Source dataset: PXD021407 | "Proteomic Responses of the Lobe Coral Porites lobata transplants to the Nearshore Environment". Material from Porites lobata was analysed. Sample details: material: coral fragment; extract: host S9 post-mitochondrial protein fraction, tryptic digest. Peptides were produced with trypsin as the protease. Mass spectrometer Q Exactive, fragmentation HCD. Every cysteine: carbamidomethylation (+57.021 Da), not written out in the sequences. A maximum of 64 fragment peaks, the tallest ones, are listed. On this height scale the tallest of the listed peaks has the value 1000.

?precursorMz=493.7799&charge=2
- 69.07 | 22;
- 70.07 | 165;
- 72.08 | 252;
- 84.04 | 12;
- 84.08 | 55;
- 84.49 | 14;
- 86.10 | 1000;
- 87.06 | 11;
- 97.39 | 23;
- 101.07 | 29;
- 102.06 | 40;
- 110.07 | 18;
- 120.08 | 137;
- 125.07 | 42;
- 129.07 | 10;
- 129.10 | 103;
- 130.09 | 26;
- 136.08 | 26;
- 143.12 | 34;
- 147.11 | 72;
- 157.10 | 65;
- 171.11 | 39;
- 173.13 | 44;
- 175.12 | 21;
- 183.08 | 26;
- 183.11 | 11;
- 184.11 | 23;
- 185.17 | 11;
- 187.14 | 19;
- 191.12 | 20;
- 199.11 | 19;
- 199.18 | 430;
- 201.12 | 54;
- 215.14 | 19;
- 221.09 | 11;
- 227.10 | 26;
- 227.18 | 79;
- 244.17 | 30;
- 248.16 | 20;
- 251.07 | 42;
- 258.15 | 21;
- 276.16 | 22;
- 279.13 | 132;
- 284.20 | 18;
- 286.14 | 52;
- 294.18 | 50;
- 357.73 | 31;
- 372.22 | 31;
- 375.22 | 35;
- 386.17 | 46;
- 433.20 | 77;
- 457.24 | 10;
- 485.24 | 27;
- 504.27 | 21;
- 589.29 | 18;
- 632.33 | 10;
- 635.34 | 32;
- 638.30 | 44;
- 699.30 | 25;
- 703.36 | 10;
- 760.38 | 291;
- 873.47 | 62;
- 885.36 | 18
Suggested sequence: ILGAQEVEK
Conf.: 0.99
Next best: none in contention
Modifications: none; Formula: C43H75N11O15; Calculated mass: 985.5444 Da; Error: +0.8 ppm; Explained intensity: 65%; Backbone bonds with an ion: 8 of 8; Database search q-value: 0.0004; Protein match: Proteasome subunit beta (PLOB_00018657, A0ABN8NHB4); Location: 203-211; Stretches of unproven order: none
Ion assignments: 147.11 y1, 276.16 y2, 375.22 y3, 504.27 y4, 632.33 y5, 703.36 y6, 760.38 y7, 873.47 y8, 227.18 b2, 284.20 b3, 129.10 y1-H2O, 130.09 y1-NH3, 258.15 y2-H2O, 199.18 a2, 129.07 int(GA), 143.12 int(LG-CO), 171.11 int(LG), 386.17 int(GAQE), 72.08 V immonium, 84.04 E-H2O immonium, 84.08 K-NH3 immonium, 86.10 L/I immonium, 101.07 Q immonium, 102.06 E immonium